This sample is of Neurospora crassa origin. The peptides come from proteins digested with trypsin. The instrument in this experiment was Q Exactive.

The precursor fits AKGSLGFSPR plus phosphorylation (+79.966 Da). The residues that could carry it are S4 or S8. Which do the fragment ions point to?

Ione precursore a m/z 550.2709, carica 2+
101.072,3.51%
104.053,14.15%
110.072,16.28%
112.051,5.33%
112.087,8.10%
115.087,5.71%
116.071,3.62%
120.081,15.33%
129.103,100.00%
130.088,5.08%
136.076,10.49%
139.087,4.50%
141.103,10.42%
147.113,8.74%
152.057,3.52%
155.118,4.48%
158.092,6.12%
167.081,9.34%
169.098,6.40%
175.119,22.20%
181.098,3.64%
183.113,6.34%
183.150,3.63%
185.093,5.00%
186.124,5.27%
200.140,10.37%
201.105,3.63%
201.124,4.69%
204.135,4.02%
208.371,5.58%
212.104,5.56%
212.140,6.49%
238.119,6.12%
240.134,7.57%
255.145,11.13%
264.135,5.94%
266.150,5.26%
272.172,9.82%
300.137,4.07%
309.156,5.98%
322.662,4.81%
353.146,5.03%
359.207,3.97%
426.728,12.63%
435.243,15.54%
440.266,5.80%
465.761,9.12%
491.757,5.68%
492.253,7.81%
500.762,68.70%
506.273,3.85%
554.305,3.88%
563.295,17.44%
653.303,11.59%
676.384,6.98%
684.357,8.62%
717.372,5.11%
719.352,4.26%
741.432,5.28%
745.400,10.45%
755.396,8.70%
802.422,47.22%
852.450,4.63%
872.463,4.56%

Compatible with y(3) at 359.207, y(5) at 563.295 and y(6) at 676.384: S4. Not compatible: S8. The answer is S4, corresponding to AKGS(+79.97)LGFSPR.

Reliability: very high
Fragment matches:
| m/z | ion |
|---|---|
| 112.087 | R-NH3 immonium |
| 120.081 | F immonium |
| 158.092 | y(1)-NH3 |
| 175.119 | y(1) |
| 183.113 | b(2)-NH3 |
| 200.140 | b(2) |
| 240.134 | b(3)-NH3 |
| 255.145 | y(2)-NH3 |
| 272.172 | y(2) |
| 359.207 | y(3) |
| 465.761 | y(9)-H3PO4 2+ |
| 506.273 | y(4) |
| 563.295 | y(5) |
| 676.384 | y(6) |
| 745.400 | y(7)-H3PO4 |
| 802.422 | y(8)-H3PO4 |